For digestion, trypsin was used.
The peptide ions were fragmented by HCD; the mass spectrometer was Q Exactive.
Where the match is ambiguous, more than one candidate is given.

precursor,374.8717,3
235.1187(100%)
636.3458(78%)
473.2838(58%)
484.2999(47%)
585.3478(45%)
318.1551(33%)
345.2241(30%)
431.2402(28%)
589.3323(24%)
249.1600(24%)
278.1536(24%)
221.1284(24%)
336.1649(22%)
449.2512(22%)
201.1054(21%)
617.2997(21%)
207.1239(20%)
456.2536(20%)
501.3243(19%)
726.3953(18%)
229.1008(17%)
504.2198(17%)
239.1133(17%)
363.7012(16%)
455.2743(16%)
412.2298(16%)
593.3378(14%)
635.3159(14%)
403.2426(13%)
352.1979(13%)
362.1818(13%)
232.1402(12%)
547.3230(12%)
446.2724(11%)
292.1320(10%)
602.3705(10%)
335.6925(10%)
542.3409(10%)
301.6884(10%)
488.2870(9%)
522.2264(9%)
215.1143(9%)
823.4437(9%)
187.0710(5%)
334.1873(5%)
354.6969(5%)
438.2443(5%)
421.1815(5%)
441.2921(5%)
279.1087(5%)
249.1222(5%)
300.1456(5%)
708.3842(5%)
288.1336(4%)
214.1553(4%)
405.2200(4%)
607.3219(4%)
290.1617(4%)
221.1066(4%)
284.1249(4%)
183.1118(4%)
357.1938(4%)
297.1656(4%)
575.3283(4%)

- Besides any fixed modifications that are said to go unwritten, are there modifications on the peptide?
  The answer is no.

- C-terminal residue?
  The residue is lysine (K).

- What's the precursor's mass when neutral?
  1121.593 Da = 3 × (m/z − 1.00728).

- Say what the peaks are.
  y2 (278.1536) | y4 (488.2870) | y5 (589.3323) | y6 (726.3953) | y6^2 (363.7012) | y7 (823.4437) | y7^2 (412.2298) | b6 (635.3159) | b6^2 (318.1551) | y3-H2O (357.1938) | y6-H2O (708.3842) | y6-H2O^2 (354.6969) | b6-H2O (617.2997) | a6 (607.3219)

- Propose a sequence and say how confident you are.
  IGEPHTIPMK (firm)

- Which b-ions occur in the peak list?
  b6.